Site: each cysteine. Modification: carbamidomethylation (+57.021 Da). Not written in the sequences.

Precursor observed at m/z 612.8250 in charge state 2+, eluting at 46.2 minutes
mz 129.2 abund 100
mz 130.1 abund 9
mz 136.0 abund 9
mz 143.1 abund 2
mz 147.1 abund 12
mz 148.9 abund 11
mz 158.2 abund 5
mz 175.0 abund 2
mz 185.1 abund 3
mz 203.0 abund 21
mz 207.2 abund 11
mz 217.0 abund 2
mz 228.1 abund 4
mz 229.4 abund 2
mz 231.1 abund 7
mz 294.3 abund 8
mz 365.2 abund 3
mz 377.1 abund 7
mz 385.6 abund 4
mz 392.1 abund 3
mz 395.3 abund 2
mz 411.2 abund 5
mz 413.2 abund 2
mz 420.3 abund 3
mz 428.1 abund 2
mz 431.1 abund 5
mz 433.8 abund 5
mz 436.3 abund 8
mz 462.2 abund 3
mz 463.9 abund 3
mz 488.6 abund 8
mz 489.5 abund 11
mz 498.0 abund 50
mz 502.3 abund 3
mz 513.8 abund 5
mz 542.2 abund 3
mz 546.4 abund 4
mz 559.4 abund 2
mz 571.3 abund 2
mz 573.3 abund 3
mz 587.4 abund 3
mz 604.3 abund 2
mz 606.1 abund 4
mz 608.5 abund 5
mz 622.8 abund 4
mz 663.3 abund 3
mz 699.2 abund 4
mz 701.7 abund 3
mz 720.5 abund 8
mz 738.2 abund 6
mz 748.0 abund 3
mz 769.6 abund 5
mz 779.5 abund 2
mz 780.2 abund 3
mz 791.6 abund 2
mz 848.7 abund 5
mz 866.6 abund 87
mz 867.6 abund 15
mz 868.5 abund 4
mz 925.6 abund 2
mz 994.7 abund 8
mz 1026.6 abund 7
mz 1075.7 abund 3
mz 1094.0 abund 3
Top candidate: MVKPFADAAFK - confident, 99%
Chemical formula: C58H89N13O14S | Monoisotopic mass: 1223.6373 Da | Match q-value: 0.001 | Observed mass: 1223.635 Da | Order taken from the database: M1-V2, F5-D7
Interpreted peaks: {"129.2": "y1-H2O", "147.1": "y1", "203.0": "a2", "231.1": "b2", "294.3": "y2", "365.2": "y3", "436.3": "y4", "498.0": "y9++", "769.6": "y7", "866.6": "y8", "867.6": "y8 iso1", "994.7": "y9", "1075.7": "y10-H2O"}

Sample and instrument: The material is from Methylorubrum extorquens PA1. Conditions of this sample: strain: PA1; material: bacterial cells. Digestion enzyme: trypsin. Recorded with HCD fragmentation (instrument: Orbitrap Fusion). Fragment m/z values are accurate only to about 0.5.